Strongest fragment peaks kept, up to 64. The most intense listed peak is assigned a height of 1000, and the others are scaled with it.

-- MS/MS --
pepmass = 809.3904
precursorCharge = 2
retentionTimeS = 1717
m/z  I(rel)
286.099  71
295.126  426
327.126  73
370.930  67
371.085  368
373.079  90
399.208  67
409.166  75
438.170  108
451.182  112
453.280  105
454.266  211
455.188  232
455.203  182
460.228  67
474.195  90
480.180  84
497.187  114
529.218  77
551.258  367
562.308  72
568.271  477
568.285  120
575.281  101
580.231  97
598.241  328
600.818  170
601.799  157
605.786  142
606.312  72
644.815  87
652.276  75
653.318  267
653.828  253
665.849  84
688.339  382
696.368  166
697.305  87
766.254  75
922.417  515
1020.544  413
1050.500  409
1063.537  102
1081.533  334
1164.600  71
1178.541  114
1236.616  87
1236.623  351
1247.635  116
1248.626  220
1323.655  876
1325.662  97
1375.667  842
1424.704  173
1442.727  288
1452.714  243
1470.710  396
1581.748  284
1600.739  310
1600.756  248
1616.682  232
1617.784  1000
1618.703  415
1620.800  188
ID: AGNPDLKPQVTDSFE
Confidence: 0.99
Mods: none; Theoretical neutral mass: 1616.7682 Da; Precursor error: -1.2 ppm; Organism: Caulobacter vibrioides; Peptide ends: one end was not made by the enzyme; Order taken from the database: A1-N3, P4-D5, P8-Q9
Peak identities:
  1323.66 b13
  1375.67 y12
  922.42 y8
  568.27 b6
  295.13 y2
  1020.54 b10
  1050.50 y9
  1470.71 b14
  688.34 y12++
  1236.62 b12
  598.24 y5
  1442.73 a14
  653.32 b13-H2O++
  1452.71 b14-H2O
  455.19 b5
  454.27 int. PDLK
  696.37 b7
  497.19 y4
  451.18 int. TDSF
  453.28 int. KPQV
  580.23 y5-H2O
  697.31 y6

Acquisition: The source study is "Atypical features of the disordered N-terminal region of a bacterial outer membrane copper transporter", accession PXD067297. The biological source of the sample is Caulobacter vibrioides NA1000. Experimental condition: strain: NA1000; medium: PYE. The proteins underwent trypsin digestion. These spectra were measured on timsTOF Pro.